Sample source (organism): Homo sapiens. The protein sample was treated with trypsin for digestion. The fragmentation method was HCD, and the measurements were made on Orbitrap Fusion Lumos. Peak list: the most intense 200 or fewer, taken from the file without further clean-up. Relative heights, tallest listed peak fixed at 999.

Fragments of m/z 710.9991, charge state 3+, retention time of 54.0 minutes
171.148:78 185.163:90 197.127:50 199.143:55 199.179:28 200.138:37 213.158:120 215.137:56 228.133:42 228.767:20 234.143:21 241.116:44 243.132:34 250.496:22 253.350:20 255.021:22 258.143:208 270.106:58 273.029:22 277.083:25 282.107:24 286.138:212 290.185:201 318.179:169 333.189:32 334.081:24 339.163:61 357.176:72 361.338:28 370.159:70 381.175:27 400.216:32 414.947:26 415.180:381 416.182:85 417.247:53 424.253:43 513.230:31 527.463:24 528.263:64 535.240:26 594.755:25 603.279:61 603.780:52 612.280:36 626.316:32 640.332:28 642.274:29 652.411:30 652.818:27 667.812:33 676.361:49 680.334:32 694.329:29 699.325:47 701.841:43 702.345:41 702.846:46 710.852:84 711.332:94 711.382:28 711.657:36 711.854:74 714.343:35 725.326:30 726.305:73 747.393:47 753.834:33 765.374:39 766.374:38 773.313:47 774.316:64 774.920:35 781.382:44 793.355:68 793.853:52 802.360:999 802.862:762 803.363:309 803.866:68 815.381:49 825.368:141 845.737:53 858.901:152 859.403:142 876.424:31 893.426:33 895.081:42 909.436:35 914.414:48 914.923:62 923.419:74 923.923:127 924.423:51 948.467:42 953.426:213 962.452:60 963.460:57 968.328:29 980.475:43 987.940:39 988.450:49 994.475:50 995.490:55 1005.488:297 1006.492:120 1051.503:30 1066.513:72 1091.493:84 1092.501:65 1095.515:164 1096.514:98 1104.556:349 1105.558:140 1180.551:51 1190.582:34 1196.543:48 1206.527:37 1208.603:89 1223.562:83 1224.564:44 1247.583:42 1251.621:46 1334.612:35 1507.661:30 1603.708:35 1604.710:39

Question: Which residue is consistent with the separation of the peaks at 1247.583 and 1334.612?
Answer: The residue matching the gap of 87.029 is serine (S), residue mass 87.032.

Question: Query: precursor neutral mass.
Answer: The m/z less the proton mass (1.00728), all multiplied by 3, is 2129.975 Da.

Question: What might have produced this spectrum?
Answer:
1) [Carbamidomethyl]-VEELPGDSGVEFTHDESVK (85%)

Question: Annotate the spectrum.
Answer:
- a2, 258.143
- int. PGD, 270.106
- b2, 286.138
- b3, 415.180
- b3 isotope, 416.182
- int. PGDSGV, 513.230
- b4, 528.263
- y12^2, 667.812
- y6, 714.343
- y13^2, 725.326
- y14^2, 753.834
- y15-H2O^2, 793.355
- y15-H2O^2 isotope, 793.853
- y15^2, 802.360
- y15^2 isotope, 802.862
- y15^2 2nd isotope, 803.363
- y15^2 3rd isotope, 803.866
- y7, 815.381
- y16^2, 858.901
- y16^2 isotope, 859.403
- y17-H2O^2, 914.414
- y17-H2O^2 isotope, 914.923
- y17^2, 923.419
- y17^2 isotope, 923.923
- y17^2 2nd isotope, 924.423
- y8, 962.452
- y8 isotope, 963.460
- y18^2, 987.940
- y18^2 isotope, 988.450
- y9, 1091.493
- y9 isotope, 1092.501
- y11, 1247.583
- y12, 1334.612
- y15, 1603.708
- y15 isotope, 1604.710

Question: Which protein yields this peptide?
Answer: F-box only protein 2 (FBXO2, Q9UK22), residues 148 to 166.

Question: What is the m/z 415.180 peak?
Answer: Ion: b3. m/z: 415.180. Corresponds to the first 3 residues (VEE), charge 1+.

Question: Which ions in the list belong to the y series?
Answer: y6, y7, y8, y9, y11, y12, y13, y14, y15, y16, y17 and y18.

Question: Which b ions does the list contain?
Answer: b2, b3 and b4.